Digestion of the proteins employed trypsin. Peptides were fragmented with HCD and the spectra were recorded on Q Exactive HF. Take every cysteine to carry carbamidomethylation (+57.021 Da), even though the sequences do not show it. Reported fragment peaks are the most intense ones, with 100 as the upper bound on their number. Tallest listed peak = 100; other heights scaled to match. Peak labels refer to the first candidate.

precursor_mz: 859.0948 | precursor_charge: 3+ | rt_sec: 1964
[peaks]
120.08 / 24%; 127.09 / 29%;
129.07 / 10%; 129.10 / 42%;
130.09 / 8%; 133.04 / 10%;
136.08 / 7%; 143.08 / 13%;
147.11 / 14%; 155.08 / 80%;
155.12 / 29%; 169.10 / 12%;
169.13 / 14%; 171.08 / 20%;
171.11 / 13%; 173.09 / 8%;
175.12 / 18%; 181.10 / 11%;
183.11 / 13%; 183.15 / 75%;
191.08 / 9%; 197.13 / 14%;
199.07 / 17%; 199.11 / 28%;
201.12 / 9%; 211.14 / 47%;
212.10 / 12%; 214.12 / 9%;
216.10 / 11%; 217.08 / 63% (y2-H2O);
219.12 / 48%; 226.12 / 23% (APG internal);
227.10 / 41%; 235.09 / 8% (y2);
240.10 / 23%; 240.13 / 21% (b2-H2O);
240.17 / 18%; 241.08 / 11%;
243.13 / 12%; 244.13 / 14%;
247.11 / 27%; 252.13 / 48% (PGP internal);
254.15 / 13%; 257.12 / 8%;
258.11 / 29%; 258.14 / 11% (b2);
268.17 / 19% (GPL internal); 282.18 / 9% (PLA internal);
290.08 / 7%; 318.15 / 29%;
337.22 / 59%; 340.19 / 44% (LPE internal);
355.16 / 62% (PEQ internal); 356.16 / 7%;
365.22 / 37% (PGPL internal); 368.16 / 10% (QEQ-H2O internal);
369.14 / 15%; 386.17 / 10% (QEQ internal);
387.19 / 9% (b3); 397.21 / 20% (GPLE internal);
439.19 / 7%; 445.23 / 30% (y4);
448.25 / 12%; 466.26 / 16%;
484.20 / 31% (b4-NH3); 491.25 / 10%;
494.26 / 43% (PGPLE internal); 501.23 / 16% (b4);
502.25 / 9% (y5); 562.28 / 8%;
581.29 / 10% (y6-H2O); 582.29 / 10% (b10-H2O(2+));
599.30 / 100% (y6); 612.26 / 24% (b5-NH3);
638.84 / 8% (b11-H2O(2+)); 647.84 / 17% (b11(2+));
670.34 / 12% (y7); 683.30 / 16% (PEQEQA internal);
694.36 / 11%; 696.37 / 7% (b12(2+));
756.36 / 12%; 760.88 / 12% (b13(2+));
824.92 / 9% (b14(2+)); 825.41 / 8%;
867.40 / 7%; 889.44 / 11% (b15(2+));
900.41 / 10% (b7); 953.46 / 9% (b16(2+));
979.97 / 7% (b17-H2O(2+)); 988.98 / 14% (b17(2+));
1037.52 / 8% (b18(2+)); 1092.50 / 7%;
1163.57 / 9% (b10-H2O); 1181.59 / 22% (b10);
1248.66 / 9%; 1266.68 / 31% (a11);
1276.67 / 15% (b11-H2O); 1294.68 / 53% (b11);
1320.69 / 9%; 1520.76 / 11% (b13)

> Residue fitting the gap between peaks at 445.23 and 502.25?
The observed gap, 57.02, agrees with the residue mass of glycine (G), 57.02.

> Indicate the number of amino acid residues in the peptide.
The peptide has 23 residues.

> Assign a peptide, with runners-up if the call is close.
EKENQDRPLALPEQEQAPGPLES
Confidence in the match: secure

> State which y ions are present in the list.
y2, y4, y5, y6 and y7.

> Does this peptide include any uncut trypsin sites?
Missed cleavages: 1; C-terminal to K2.

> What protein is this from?
Apolipoprotein A-IV (APOA4, M3W955), residues 360 to 382.

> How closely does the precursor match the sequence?
The calculated m/z equals 859.0927; accordingly, the error equals +2.5 ppm.